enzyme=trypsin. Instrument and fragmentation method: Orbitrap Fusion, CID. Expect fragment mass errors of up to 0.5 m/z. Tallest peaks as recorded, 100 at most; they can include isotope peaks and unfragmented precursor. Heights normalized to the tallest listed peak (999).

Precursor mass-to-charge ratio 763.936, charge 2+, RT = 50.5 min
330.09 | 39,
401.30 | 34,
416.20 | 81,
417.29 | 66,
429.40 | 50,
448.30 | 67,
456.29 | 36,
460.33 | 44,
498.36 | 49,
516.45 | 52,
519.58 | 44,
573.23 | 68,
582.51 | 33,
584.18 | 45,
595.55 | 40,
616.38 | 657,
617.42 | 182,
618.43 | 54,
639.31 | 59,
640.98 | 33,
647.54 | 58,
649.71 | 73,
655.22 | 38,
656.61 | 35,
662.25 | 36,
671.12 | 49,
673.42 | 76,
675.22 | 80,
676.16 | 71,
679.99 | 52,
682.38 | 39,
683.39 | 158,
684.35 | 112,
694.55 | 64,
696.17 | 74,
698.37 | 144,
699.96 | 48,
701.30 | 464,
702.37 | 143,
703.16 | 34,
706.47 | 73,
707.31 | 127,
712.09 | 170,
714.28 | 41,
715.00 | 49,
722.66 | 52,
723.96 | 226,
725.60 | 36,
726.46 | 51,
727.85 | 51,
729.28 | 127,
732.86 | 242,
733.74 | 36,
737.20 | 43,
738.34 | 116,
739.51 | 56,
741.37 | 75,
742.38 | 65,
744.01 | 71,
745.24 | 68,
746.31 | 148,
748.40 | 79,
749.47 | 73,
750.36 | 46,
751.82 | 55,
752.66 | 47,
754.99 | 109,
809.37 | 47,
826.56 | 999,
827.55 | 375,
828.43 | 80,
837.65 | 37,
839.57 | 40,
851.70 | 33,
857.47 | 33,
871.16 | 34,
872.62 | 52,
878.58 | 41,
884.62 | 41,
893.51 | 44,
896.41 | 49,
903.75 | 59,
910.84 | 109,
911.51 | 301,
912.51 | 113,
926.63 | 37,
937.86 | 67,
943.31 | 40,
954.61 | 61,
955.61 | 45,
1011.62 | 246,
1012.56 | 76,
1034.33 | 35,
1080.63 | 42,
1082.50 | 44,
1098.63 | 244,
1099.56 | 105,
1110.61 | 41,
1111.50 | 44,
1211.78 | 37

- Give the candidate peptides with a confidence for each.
    VSEISGQPIPASLTK (prob. 99%)

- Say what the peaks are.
  y8 at 826.56, y6 at 616.38, b7 at 701.30, y8 isotope at 827.55, b9 at 911.51, y10 at 1011.62, y11 at 1098.63, y6 isotope at 617.42, b7-H2O at 683.39, b7 isotope at 702.37, b9 isotope at 912.51, precursor-H2O++ at 754.99, y11 isotope at 1099.56, y10 isotope at 1012.56, b6 at 573.23, y4 at 448.30, y9 at 954.61, b5-H2O at 498.36, y9 isotope at 955.61, b9-H2O at 893.51, y11-H2O at 1080.63, y12 at 1211.78, a4 at 401.30

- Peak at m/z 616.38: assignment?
  What appears at m/z 616.38 is y6, namely the last 6 residues (PASLTK), charge 1+.

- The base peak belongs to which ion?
  m/z 826.56 is assigned as y8, that is, the last 8 residues (PIPASLTK), charge 1+.

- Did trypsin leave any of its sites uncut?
  No, none.